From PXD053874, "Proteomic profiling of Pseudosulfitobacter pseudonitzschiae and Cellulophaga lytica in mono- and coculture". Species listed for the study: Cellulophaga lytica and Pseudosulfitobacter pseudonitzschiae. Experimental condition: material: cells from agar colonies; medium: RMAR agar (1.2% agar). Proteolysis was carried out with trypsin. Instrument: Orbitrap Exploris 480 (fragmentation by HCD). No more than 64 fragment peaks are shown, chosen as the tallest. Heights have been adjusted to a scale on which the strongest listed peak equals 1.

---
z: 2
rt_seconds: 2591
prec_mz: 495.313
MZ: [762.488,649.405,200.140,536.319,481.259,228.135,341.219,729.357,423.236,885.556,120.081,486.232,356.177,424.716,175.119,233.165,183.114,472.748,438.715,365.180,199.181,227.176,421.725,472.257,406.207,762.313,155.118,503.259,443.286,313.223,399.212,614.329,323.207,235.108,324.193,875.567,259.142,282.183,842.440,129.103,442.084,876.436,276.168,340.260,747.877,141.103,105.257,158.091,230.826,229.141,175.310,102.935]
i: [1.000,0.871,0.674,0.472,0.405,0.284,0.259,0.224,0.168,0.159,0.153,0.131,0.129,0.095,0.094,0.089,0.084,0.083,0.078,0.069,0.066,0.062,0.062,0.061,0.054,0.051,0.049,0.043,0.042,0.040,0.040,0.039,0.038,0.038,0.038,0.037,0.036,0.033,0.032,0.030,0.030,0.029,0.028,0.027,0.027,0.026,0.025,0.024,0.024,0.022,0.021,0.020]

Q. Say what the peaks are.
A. immonium F at 120.081, y1-17 at 158.091, y1 at 175.119, int LL-28 at 199.181, a2 at 200.140, int LL at 227.176, b2 at 228.135, y2-17 at 259.142, y2 at 276.168, a3 at 313.223, b3-18 at 323.207, b3-17 at 324.193, int LLL at 340.260, b3 at 341.219, y3-17 at 406.207, y3 at 423.236, y4 at 536.319, y5 at 649.405, y6 at 762.488, y7 at 875.567

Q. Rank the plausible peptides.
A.
  NLLLIFTR 0.99

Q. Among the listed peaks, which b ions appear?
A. b2 and b3.

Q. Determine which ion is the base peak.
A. The ion observed at m/z 762.488 is y6. It represents the last 6 residues (LLIFTR), charge 1+.